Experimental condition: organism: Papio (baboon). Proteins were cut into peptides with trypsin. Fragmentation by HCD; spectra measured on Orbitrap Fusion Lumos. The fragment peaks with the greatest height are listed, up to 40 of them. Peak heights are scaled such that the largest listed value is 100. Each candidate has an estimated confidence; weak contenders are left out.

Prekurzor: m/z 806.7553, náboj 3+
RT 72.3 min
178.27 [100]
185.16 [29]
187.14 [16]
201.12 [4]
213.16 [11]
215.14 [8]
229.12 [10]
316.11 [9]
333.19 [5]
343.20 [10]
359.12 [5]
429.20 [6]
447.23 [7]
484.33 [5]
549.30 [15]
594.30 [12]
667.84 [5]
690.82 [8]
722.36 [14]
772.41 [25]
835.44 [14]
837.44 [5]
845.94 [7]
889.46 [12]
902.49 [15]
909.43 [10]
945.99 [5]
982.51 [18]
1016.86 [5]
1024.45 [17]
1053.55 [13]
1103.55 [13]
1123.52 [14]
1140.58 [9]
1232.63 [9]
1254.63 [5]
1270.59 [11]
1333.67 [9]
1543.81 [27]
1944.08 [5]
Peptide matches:
1. VLGEEISFPLTGC[Carbamidomethyl]LGQVVEDKK | 0.90
Chemical formula: C107H176N26O35S
Error: -3.0 ppm
Explained intensity: 34%
Bonds covered: 8 of 21
Observed mass: 2417.244 Da
Order not shown by the fragments: V1-L2, G3-E5, P9-L10, G12-L14, G15-K22
Assigned peaks: 902.49 = y8+; 1232.63 = y11+; 1333.67 = y12+; 1543.81 = y14+; 772.41 = y14++; 845.94 = y15++; 889.46 = y16++; 945.99 = y17++; 1103.55 = y20++; 213.16 = b2+; 837.44 = y15-NH3++; 185.16 = a2+; 316.11 = int(GEE); 429.20 = int(LGEE)
Looks chimeric with: LDENSAFLQFNWK, 2+, precursor 806.39. Ions: 229.12 = b2+; 333.19 = y2+; 447.23 = y3+; 594.30 = y4+; 722.36 = y5+; 835.44 = y6+; 982.51 = y7+; 1053.55 = y8+; 1140.58 = y9+